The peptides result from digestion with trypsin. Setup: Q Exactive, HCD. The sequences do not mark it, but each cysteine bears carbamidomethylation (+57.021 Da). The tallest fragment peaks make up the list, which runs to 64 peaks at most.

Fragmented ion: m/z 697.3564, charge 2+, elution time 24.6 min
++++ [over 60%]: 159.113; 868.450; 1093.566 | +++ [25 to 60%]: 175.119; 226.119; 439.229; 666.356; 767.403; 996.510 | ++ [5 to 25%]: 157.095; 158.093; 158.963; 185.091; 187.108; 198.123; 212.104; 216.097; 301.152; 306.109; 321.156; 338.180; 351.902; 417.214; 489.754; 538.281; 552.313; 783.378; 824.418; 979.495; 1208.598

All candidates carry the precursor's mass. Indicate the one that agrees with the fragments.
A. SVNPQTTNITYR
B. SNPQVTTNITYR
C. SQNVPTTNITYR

A, SVNPQTTNITYR.

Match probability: 99%
Fragment ions: y1 175.119 | y2 338.180 | y3 439.229 | y4 552.313 | y5 666.356 | y6 767.403 | y7 868.450 | y8 996.510 | y9 1093.566 | b2 187.108 | b3 301.152 | y1-17 158.093 | y2-17 321.156 | y8-18(2+) 489.754 | y9-18(2+) 538.281 | a2 159.113 | internal PQ-28 198.123 | internal NP 212.104 | internal TN 216.097 | internal PQ 226.119